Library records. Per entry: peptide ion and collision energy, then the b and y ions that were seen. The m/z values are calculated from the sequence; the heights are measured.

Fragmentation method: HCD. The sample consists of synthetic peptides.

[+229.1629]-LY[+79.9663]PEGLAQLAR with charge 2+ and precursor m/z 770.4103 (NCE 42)
[175.12:95] (y1)
[246.16:16] (y2)
[343.25:100] (b1)
[359.24:16] (y3)
[487.30:14] (y4)
[586.28:65] (b2)
[671.42:7] (y6)
[728.44:43] (y7)
[812.38:13] (b4)
[857.48:6] (y8)
[869.40:48] (b5)
[954.54:66] (y9)
[982.48:20] (b6)
[1053.52:17] (b7)
[1181.58:9] (b8)
[1365.70:7] (b10)

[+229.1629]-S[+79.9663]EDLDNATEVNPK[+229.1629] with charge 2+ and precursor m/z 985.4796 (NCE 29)
[376.28:21] (y1)
[397.17:10] (b1)
[473.33:100] (y2)
[526.21:2] (b2)
[587.37:36] (y3)
[641.24:17] (b3)
[686.44:16] (y4)
[754.32:4] (b4)
[815.48:9] (y5)
[869.35:20] (b5)
[916.53:9] (y6)
[983.39:6] (b6)
[987.57:8] (y7)
[1054.43:6] (b7)
[1101.61:23] (y8)
[1216.64:9] (y9)
[1284.52:3] (b9)
[1329.72:17] (y10)
[1383.59:7] (b10)
[1497.63:9] (b11)
[1573.79:3] (y12)

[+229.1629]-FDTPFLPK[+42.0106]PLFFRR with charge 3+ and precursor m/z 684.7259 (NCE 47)
[175.12:43] (y1)
[331.22:3] (y2)
[377.24:16] (b1)
[418.25:9] (y6²⁺)
[478.29:8] (y3)
[492.27:90] (b2)
[503.30:2] (y7²⁺)
[551.83:3] (y8²⁺)
[593.31:100] (b3)
[609.34:2] (b8²⁺)
[625.36:5] (y4)
[690.37:9] (b4)
[738.44:2] (y5)
[835.49:10] (y6)
[837.43:33] (b5)
[950.52:6] (b6)
[1102.65:6] (y8)

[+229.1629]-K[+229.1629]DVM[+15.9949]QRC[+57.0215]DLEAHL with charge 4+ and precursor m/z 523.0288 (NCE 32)
[132.10:5] (y1)
[269.16:15] (y2)
[294.22:1] (b1²⁺)
[340.20:10] (y3)
[351.73:15] (b2²⁺)
[401.27:4] (b3²⁺)
[469.24:1] (y4)
[474.78:5] (b4²⁺)
[503.26:23] (b8³⁺)
[538.81:1] (b5²⁺)
[540.96:7] (b9³⁺)
[582.32:4] (y5)
[583.97:74] (b10³⁺)
[607.65:100] (b11³⁺)
[653.34:5] (b12³⁺)
[694.33:3] (y11²⁺)
[754.39:1] (b8²⁺)
[875.46:7] (b10²⁺)
[910.97:5] (b11²⁺)

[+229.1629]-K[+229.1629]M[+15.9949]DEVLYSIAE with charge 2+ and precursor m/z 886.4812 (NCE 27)
[148.06:3] (y1)
[219.10:11] (y2)
[332.18:3] (y3)
[419.21:3] (y4)
[539.30:16] (b5²⁺)
[582.28:3] (y5)
[587.43:2] (b1)
[595.85:39] (b6²⁺)
[677.38:58] (b7²⁺)
[695.36:1] (y6)
[720.89:100] (b8²⁺)
[777.44:42] (b9²⁺)
[812.95:54] (b10²⁺)
[849.49:4] (b3)
[978.53:1] (b4)
[1077.60:3] (b5)
[1190.69:5] (b6)
[1353.75:3] (b7)
[1440.78:2] (b8)

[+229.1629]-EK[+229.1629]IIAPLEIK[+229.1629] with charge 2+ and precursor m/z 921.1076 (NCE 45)
[359.21:31] (b1)
[376.28:44] (y1)
[489.36:25] (y2)
[507.34:9] (b5²⁺)
[555.87:2] (b6²⁺)
[612.41:2] (b7²⁺)
[618.40:11] (y3)
[716.47:100] (b2)
[731.49:3] (y4)
[828.54:38] (y5)
[829.55:68] (b3)
[899.58:10] (y6)
[942.64:39] (b4)
[1012.66:5] (y7)
[1013.68:22] (b5)
[1110.73:1] (b6)
[1223.81:2] (b7)
[1352.86:3] (b8)

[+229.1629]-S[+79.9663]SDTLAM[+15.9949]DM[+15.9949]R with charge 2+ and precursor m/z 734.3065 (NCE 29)
[175.12:13] (y1)
[322.15:100] (y2)
[397.17:23] (b1)
[437.18:3] (y3)
[599.23:35] (b3)
[655.25:6] (y5)
[700.28:4] (b4)
[813.36:5] (b5)
[869.39:15] (y7)
[884.40:11] (b6)
[1071.44:6] (y9)
[1146.46:27] (b8)

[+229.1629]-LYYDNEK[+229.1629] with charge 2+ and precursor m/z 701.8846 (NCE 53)
[343.25:100] (b1)
[376.28:24] (y1)
[505.32:7] (y2)
[506.32:19] (b2)
[619.36:6] (y3)
[669.38:2] (b3)
[734.39:1] (y4)
[784.41:5] (b4)
[897.45:1] (y5)